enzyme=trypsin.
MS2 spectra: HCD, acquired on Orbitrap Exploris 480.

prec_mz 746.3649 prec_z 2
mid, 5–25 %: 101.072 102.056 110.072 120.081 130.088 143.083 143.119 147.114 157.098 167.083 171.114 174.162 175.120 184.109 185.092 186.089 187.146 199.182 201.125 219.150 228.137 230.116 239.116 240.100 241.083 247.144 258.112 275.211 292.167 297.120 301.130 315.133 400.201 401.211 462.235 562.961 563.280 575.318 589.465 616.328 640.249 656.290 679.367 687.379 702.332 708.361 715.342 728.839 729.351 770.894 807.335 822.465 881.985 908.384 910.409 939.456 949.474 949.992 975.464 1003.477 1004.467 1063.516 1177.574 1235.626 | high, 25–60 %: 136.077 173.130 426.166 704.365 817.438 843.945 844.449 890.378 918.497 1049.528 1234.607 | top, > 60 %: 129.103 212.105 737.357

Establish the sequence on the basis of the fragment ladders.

In neutral form, the 2+ precursor at m/z 746.3649 has a mass of 1490.715 Da.

y series read C-terminus first; origin at water plus a proton (19.018):
y1 175.120: +156.102 = R
y? 462.235: +287.115 = a gap that fits T + W (order open)
y? 575.318: +113.083 = L/I
y? 704.365: +129.047 = E
y? 817.438: +113.073 = L/I
y? 918.497: +101.059 = T
y? 1049.528: +131.031 = M
y? 1177.574: +128.046 = Q
y? 1234.607: +57.033 = G
From the end of the y ladder to the whole peptide (MH+): 257.12 = a gap that fits A + W, or E + Q (order open)

For the b series, read from the N-terminus and start from a proton (1.007):
b2 258.112: +257.105 = a gap that fits A + W, or E + Q (order open)
b3 315.133: +57.021 = G

These singly charged ions give only part of the sequence: [257.105]GQMTLEL[287.115]R. I and L are not distinguished.

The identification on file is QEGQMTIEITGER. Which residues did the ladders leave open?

- QE: calculated 257.101, observed 257.105
- TGE: calculated 287.112, observed 287.115
Its calculated mass is 1490.704 Da, and the precursor gives 1490.715.

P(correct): 99%
Explained peaks: {"101.072": "a1", "102.056": "imm E", "175.120": "y1", "230.116": "a2", "240.100": "b2-H2O", "241.083": "b2-NH3", "258.112": "b2", "297.120": "b3-H2O", "315.133": "b3", "426.166": "b4-NH3", "462.235": "y4", "575.318": "y5", "704.365": "y6", "737.357": "precursor-H2O²⁺", "817.438": "y7", "918.497": "y8", "1049.528": "y9", "1177.574": "y10", "1234.607": "y11"}